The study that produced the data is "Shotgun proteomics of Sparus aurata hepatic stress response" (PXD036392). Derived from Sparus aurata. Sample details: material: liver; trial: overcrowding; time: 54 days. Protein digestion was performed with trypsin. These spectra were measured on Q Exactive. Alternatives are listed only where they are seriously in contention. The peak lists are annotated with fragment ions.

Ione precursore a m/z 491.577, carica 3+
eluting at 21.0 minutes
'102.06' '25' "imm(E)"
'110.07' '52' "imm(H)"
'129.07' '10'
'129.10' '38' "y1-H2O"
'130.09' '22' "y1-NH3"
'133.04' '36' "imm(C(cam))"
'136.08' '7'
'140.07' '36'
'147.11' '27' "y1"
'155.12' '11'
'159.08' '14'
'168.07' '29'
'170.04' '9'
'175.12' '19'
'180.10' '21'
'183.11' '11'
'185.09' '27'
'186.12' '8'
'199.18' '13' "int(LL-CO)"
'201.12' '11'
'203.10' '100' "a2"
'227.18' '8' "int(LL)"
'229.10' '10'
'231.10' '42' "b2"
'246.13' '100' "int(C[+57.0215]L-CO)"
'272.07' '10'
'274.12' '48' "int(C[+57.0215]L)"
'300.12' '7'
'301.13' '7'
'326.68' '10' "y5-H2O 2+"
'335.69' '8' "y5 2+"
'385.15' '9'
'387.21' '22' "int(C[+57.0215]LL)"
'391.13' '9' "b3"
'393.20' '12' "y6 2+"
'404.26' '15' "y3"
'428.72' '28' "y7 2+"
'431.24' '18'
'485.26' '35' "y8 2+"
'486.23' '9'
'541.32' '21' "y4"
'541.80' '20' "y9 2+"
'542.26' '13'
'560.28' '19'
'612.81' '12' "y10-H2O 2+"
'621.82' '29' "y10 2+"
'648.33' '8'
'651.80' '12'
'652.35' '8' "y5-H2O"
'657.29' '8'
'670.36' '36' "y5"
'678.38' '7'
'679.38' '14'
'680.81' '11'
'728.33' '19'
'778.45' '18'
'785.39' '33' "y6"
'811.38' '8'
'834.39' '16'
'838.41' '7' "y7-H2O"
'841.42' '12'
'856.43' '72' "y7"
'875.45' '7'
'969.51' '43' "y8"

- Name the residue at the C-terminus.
  Lysine (K).

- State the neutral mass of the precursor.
  It comes to 1471.709 Da, via (m/z − 1.00728) × 3.

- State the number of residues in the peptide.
  12 residues long.

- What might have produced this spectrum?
  TEC[+57.0215]LLADEHTRK
Match confidence: 0.99
Could also be: none in contention

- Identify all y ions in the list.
  y1, y3, y4, y5, y6, y7, y8, y9 and y10.